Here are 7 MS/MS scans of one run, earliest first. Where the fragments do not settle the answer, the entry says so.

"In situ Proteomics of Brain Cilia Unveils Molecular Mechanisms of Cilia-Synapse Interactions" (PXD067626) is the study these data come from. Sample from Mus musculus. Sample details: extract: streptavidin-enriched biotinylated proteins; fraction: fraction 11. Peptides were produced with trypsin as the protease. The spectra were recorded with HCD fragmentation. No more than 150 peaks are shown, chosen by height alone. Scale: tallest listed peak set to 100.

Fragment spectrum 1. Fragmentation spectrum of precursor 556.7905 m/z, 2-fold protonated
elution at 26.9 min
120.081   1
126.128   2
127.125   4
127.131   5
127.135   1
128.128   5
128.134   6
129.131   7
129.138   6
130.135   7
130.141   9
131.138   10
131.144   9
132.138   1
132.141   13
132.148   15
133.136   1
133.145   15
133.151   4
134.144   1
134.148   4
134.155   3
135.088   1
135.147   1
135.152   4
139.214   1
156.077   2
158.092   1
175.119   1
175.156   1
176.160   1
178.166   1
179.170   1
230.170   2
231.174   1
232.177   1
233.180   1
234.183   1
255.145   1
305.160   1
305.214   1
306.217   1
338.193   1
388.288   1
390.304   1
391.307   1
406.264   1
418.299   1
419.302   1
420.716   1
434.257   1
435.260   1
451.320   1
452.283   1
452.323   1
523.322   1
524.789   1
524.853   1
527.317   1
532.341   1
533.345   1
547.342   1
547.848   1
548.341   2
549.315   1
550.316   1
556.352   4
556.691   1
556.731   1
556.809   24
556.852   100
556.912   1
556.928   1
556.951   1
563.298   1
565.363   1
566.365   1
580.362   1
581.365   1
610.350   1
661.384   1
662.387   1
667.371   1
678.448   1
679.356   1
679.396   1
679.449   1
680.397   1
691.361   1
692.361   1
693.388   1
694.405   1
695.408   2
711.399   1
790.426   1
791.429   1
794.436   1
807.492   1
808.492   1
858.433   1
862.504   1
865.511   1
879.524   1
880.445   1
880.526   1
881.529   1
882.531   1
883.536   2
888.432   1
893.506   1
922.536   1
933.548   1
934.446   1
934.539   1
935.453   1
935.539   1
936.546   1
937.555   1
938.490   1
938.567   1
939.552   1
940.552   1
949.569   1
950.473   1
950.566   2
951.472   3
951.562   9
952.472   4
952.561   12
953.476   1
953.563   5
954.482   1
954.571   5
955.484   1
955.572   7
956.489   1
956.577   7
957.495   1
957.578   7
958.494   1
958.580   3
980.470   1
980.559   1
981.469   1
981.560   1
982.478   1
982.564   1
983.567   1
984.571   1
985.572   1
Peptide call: (+304.21)-FASTM(+15.99)VH
Match probability: 75%
Peaks accounted for: 120.081 Imm-F, 126.128 reporter ion, 127.125 reporter ion, 127.131 reporter ion, 127.135 reporter ion, 128.128 reporter ion, 128.134 reporter ion, 129.131 reporter ion, 129.138 reporter ion, 130.135 reporter ion, 130.141 reporter ion, 131.138 reporter ion, 131.144 reporter ion, 132.138 reporter ion, 132.141 reporter ion, 132.148 reporter ion, 133.145 reporter ion, 133.151 reporter ion, 134.144 reporter ion, 134.148 reporter ion, 134.155 reporter ion, 135.147 reporter ion, 135.152 reporter ion, 156.077 y1, 255.145 y2, 305.214 tag ion, 306.217 tag ion 13C, 452.283 b1, 523.322 b2, 524.789 precursor-CH4SO²⁺, 610.350 b3, 693.388 b4-H2O, 711.399 b4, 794.436 b5-CH4SO, 858.433 b5, 893.506 b6-CH4SO, 957.495 b6, 958.494 b6 13C

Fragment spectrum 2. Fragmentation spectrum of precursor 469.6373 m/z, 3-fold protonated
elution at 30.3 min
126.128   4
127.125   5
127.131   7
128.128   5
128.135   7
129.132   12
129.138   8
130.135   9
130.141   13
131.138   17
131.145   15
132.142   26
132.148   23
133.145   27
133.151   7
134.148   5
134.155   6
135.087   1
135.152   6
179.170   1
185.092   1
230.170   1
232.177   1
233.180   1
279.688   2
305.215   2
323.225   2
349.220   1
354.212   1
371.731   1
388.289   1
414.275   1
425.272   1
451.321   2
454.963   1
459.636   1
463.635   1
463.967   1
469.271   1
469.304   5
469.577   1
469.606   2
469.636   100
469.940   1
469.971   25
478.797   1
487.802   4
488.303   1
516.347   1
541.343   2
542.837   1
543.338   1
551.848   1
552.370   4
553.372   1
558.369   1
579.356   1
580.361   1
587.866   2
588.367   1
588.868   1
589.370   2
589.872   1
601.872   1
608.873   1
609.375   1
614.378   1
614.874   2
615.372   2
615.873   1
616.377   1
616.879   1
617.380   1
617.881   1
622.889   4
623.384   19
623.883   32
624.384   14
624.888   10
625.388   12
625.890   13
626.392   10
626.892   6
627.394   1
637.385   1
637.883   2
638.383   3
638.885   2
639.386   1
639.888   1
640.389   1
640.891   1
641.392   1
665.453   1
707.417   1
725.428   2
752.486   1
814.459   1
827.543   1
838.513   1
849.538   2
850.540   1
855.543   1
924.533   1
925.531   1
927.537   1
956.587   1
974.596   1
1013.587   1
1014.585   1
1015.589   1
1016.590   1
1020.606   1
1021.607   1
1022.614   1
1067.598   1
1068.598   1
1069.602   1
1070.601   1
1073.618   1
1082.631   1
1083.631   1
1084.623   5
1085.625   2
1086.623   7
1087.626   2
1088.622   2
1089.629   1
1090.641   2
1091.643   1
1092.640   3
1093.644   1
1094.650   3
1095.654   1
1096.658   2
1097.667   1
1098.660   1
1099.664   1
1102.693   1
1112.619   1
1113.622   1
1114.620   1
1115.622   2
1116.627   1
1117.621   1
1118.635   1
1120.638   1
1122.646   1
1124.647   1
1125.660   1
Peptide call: (+304.21)-PRPSITK(+304.21)
Match probability: 70%
Peaks accounted for: 126.128 reporter ion, 127.125 reporter ion, 127.131 reporter ion, 128.128 reporter ion, 128.135 reporter ion, 129.132 reporter ion, 129.138 reporter ion, 130.135 reporter ion, 130.141 reporter ion, 131.138 reporter ion, 131.145 reporter ion, 132.142 reporter ion, 132.148 reporter ion, 133.145 reporter ion, 133.151 reporter ion, 134.148 reporter ion, 134.155 reporter ion, 135.152 reporter ion, 279.688 b2²⁺, 305.215 tag ion, 371.731 b4²⁺, 425.272 y5²⁺, 451.321 y1, 463.635 precursor-H2O³⁺, 463.967 precursor-H2O³⁺ 13C, 469.636 precursor³⁺, 469.971 precursor³⁺ 13C, 478.797 b6²⁺, 541.343 b2-NH3, 552.370 y2, 553.372 y2 13C, 558.369 b2, 665.453 y3, 725.428 b4-NH3, 752.486 y4, 827.543 a5, 838.513 b5-NH3, 849.538 y5, 850.540 y5 13C, 855.543 b5, 956.587 b6

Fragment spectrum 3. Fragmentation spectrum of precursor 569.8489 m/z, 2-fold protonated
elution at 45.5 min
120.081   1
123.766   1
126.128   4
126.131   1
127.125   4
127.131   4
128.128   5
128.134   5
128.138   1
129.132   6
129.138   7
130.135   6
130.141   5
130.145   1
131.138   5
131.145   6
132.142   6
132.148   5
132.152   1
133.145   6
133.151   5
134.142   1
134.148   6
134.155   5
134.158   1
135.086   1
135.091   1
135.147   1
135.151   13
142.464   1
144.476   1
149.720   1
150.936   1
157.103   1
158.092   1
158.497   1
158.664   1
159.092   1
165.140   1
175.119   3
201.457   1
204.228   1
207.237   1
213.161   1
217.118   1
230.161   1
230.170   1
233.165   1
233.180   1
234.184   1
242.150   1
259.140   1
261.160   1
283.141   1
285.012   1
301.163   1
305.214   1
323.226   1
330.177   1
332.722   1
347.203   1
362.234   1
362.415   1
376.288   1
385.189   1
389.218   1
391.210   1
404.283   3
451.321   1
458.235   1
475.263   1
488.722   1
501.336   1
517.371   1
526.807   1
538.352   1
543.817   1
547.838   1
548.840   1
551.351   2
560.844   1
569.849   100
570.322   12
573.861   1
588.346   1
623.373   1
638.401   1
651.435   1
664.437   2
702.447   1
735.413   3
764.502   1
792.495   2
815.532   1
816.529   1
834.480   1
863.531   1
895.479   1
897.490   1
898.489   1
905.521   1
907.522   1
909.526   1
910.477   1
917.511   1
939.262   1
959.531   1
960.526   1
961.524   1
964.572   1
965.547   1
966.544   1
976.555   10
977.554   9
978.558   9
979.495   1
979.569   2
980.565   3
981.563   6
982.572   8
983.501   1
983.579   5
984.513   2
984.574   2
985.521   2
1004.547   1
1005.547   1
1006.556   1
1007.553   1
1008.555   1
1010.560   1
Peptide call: (+304.21)-VFLQATR
Match probability: 99%
Peaks accounted for: 120.081 Imm-F, 126.128 reporter ion, 126.131 reporter ion, 127.125 reporter ion, 127.131 reporter ion, 128.128 reporter ion, 128.134 reporter ion, 128.138 reporter ion, 129.132 reporter ion, 129.138 reporter ion, 130.135 reporter ion, 130.141 reporter ion, 130.145 reporter ion, 131.138 reporter ion, 131.145 reporter ion, 132.142 reporter ion, 132.148 reporter ion, 132.152 reporter ion, 133.145 reporter ion, 133.151 reporter ion, 134.142 reporter ion, 134.148 reporter ion, 134.155 reporter ion, 134.158 reporter ion, 135.147 reporter ion, 135.151 reporter ion, 158.092 y1-NH3, 175.119 y1, 259.140 y2-NH3, 305.214 tag ion, 330.177 y3-NH3, 347.203 y3, 376.288 a1, 389.218 int. FLQ, 404.283 b1, 458.235 y4-NH3, 475.263 y4, 551.351 b2, 560.844 precursor-H2O²⁺, 569.849 precursor²⁺, 588.346 y5, 664.437 b3, 735.413 y6, 764.502 a4, 792.495 b4, 863.531 b5, 964.572 b6

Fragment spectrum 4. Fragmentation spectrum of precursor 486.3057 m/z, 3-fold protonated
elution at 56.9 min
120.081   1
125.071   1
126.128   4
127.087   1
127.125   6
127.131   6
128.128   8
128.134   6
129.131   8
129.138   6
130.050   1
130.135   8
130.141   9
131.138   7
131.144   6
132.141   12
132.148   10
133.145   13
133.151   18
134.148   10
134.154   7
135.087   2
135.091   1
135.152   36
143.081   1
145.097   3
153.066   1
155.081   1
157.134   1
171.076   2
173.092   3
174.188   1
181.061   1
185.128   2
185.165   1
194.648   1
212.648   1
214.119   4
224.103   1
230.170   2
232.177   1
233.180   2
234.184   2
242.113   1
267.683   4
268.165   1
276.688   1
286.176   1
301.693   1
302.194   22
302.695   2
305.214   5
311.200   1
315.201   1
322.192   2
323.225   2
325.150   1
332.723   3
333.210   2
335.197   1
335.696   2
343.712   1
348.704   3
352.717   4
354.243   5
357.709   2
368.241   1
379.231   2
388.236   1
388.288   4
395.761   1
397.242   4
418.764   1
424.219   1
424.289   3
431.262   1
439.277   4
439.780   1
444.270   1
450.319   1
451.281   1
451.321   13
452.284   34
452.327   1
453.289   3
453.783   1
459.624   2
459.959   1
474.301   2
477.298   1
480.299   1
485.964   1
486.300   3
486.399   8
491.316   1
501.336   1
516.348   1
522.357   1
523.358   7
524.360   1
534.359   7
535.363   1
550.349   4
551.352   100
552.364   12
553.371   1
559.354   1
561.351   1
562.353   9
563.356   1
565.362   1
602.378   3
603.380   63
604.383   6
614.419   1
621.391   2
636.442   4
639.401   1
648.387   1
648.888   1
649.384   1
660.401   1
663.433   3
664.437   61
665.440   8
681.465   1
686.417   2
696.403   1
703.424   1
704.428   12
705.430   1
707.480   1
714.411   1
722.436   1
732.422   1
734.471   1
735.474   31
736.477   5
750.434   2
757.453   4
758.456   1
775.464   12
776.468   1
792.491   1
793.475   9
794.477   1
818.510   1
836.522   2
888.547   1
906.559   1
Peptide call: (+304.21)-FVIAT(-18.01)STK(+304.21)
Match probability: 35%
Other candidates: (+304.21)-FVIATST(-18.01)K(+304.21), probability 30%; (+304.21)-FVIATS(-18.01)TK(+304.21), probability 20%
Peaks accounted for (best match): 120.081 Imm-F, 126.128 reporter ion, 127.087 int. AT(-18.01)-CO, 127.125 reporter ion, 127.131 reporter ion, 128.128 reporter ion, 128.134 reporter ion, 129.131 reporter ion, 129.138 reporter ion, 130.135 reporter ion, 130.141 reporter ion, 131.138 reporter ion, 131.144 reporter ion, 132.141 reporter ion, 132.148 reporter ion, 133.145 reporter ion, 133.151 reporter ion, 134.148 reporter ion, 134.154 reporter ion, 135.152 reporter ion, 143.081 int. T(-18.01)S-CO, 153.066 int. T(-18.01)S-H2O, 155.081 int. AT(-18.01), 157.134 int. IA-CO, 171.076 int. T(-18.01)S, 185.128 int. IA, 224.103 int. AT(-18.01)S-H2O, 242.113 int. AT(-18.01)S, 267.683 y2-H2O²⁺, 268.165 int. IAT(-18.01), 276.688 y2²⁺, 305.214 tag ion, 311.200 y3-H2O²⁺, 352.717 y4-H2O²⁺, 388.236 y5-H2O²⁺, 397.242 y5²⁺, 424.289 a1, 451.321 y1, 452.284 b1, 452.327 y1 13C, 453.289 b1 13C, 453.783 y6²⁺, 480.299 precursor-H2O³⁺, 523.358 a2, 524.360 a2 13C, 534.359 y2-H2O, 535.363 y2-H2O 13C, 551.352 b2, 552.364 y2, 553.371 y2 13C, 621.391 y3-H2O, 636.442 a3, 639.401 y3, 664.437 b3, 665.440 b3 13C, 704.428 y4-H2O, 705.430 y4-H2O 13C, 707.480 a4, 722.436 y4, 735.474 b4, 736.477 b4 13C, 775.464 y5-H2O, 776.468 y5-H2O 13C, 793.475 y5, 794.477 y5 13C, 818.510 b5, 888.547 y6-H2O, 906.559 y6

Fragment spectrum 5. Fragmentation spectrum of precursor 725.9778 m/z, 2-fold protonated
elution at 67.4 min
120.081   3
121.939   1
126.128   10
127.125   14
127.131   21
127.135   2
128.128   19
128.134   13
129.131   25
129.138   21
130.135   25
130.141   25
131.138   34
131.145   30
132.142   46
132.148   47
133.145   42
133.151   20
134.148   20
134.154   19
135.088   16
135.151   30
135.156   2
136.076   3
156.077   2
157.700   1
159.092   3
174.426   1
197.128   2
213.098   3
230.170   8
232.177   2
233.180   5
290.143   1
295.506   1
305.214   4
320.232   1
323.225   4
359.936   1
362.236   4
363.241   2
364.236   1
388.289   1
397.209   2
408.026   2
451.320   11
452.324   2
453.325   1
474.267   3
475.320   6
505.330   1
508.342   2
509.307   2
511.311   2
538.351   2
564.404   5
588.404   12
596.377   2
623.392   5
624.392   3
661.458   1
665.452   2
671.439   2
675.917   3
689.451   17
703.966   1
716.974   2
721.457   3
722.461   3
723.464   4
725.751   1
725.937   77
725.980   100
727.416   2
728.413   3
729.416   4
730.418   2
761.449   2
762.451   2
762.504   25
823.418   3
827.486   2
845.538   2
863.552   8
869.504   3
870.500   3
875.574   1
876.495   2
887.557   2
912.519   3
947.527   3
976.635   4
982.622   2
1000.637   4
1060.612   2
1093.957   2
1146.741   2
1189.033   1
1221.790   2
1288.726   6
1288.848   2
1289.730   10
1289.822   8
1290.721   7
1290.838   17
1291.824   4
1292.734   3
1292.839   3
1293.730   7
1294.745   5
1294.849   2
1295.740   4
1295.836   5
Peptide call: (+304.21)-GLLTPTLK(+304.21)
Match probability: 99%
Peaks accounted for: 126.128 reporter ion, 127.125 reporter ion, 127.131 reporter ion, 127.135 reporter ion, 128.128 reporter ion, 128.134 reporter ion, 129.131 reporter ion, 129.138 reporter ion, 130.135 reporter ion, 130.141 reporter ion, 131.138 reporter ion, 131.145 reporter ion, 132.142 reporter ion, 132.148 reporter ion, 133.145 reporter ion, 133.151 reporter ion, 134.148 reporter ion, 134.154 reporter ion, 135.151 reporter ion, 135.156 reporter ion, 305.214 tag ion, 362.236 b1, 363.241 b1 13C, 451.320 y1, 452.324 y1 13C, 475.320 b2, 564.404 y2, 588.404 b3, 661.458 a4, 665.452 y3, 671.439 b4-H2O, 689.451 b4, 716.974 precursor-H2O²⁺, 725.980 precursor²⁺, 762.504 y4, 845.538 y5-H2O, 863.552 y5, 887.557 b6, 976.635 y6, 982.622 b7-H2O, 1000.637 b7

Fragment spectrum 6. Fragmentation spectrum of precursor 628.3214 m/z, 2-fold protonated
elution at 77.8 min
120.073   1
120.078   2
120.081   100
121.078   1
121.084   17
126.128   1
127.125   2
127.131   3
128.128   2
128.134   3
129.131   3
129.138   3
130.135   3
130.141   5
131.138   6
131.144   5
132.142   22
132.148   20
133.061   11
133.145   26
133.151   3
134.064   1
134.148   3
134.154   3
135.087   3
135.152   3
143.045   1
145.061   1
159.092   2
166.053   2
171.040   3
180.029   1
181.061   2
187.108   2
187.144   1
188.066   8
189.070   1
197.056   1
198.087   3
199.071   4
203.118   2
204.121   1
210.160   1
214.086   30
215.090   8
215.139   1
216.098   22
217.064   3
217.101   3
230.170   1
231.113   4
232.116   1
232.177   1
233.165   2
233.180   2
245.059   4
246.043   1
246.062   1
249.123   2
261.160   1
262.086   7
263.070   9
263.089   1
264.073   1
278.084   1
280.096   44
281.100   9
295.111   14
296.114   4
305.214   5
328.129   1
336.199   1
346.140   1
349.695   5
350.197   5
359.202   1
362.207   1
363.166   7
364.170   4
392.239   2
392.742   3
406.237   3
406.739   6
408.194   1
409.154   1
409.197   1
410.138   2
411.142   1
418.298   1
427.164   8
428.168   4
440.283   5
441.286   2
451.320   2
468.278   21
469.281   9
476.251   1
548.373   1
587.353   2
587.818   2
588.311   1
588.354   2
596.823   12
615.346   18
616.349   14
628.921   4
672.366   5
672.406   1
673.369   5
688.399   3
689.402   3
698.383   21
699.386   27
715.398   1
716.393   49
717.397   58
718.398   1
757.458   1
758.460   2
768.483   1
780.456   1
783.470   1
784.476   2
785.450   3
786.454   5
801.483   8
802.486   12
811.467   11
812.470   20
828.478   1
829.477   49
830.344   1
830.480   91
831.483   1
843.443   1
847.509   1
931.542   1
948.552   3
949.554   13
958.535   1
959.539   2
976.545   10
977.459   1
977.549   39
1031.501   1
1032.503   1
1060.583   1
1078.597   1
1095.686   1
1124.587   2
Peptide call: (+304.21)-YFTLFM(+15.99)N
Match probability: 98%
Peaks accounted for: 120.081 Imm-F, 121.084 Imm-F 13C, 126.128 reporter ion, 127.125 reporter ion, 127.131 reporter ion, 128.128 reporter ion, 128.134 reporter ion, 129.131 reporter ion, 129.138 reporter ion, 130.135 reporter ion, 130.141 reporter ion, 131.138 reporter ion, 131.144 reporter ion, 132.142 reporter ion, 132.148 reporter ion, 133.145 reporter ion, 133.151 reporter ion, 134.148 reporter ion, 134.154 reporter ion, 135.152 reporter ion, 187.144 int. TL-CO, 215.139 int. TL, 216.098 y2-CH4SO, 217.101 y2-CH4SO 13C, 231.113 int. FT-H2O, 232.116 int. FT-H2O 13C, 233.165 int. LF-CO, 249.123 int. FT, 261.160 int. LF, 262.086 y2-H2O, 263.070 y2-NH3, 263.089 y2-H2O 13C, 264.073 y2-NH3 13C, 280.096 y2, 281.100 y2 13C, 295.111 int. FM(+15.99), 296.114 int. FM(+15.99) 13C, 305.214 tag ion, 362.207 int. FTL, 363.166 y3-CH4SO, 364.170 y3-CH4SO 13C, 408.194 int. LFM(+15.99), 409.154 y3-H2O, 410.138 y3-NH3, 411.142 y3-NH3 13C, 427.164 y3, 428.168 y3 13C, 440.283 a1, 441.286 a1 13C, 468.278 b1, 469.281 b1 13C, 476.251 y4-CH4SO, 587.353 a2, 615.346 b2, 616.349 b2 13C, 688.399 a3, 698.383 b3-H2O, 716.393 b3, 801.483 a4, 811.467 b4-H2O, 829.477 b4, 948.552 a5, 958.535 b5-H2O, 976.545 b5

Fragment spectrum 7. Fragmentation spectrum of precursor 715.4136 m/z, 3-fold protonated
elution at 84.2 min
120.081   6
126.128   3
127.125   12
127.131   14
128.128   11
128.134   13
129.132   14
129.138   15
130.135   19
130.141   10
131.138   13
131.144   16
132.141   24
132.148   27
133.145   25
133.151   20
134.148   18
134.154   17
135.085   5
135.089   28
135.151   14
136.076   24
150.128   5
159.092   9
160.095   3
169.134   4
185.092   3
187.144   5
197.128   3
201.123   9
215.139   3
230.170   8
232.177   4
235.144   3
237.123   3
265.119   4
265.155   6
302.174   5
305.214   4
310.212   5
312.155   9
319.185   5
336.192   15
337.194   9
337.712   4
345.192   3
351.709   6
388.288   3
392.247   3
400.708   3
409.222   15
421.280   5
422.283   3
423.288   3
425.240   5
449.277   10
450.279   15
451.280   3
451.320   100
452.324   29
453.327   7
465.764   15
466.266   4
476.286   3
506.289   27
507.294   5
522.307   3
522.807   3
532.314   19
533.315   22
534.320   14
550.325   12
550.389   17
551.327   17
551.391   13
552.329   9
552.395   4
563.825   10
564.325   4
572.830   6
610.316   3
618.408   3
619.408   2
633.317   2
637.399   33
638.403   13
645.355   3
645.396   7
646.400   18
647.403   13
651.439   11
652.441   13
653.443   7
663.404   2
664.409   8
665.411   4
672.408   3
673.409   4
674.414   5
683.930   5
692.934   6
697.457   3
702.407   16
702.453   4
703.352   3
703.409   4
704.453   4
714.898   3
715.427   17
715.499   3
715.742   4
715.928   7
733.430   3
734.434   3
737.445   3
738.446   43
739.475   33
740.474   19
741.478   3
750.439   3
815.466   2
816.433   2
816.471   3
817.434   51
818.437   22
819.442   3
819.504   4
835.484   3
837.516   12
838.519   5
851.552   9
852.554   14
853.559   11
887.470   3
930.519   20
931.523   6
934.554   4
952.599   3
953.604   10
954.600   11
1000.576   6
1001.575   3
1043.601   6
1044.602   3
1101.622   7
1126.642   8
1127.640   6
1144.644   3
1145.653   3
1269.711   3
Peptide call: (+304.21)-SNPVDILTYVTWK(+304.21)
Match probability: 99%
Peaks accounted for: 126.128 reporter ion, 127.125 reporter ion, 127.131 reporter ion, 128.128 reporter ion, 128.134 reporter ion, 129.132 reporter ion, 129.138 reporter ion, 130.135 reporter ion, 130.141 reporter ion, 131.138 reporter ion, 131.144 reporter ion, 132.141 reporter ion, 132.148 reporter ion, 133.145 reporter ion, 133.151 reporter ion, 134.148 reporter ion, 134.154 reporter ion, 135.151 reporter ion, 136.076 Imm-Y, 159.092 Imm-W, 160.095 Imm-W 13C, 169.134 int. PV-CO, 187.144 int. LT-CO, 197.128 int. PV, 201.123 int. VT, 215.139 int. LT, 237.123 int. TY-CO, 265.119 int. TY, 305.214 tag ion, 312.155 int. PVD, 392.247 b1, 425.240 int. PVDI, 451.320 y1, 452.324 y1 13C, 453.327 y1 13C2, 506.289 b2, 507.294 b2 13C, 637.399 y2, 638.403 y2 13C, 664.409 y8²⁺, 674.414 a4, 702.407 b4, 703.409 b4 13C, 738.446 y3, 817.434 b5, 818.437 b5 13C, 819.442 b5 13C2, 819.504 y4-H2O, 837.516 y4, 838.519 y4 13C, 930.519 b6, 931.523 b6 13C, 1000.576 y5, 1001.575 y5 13C, 1043.601 b7, 1044.602 b7 13C, 1101.622 y6, 1126.642 b8-H2O, 1127.640 b8-H2O 13C, 1144.644 b8, 1145.653 b8 13C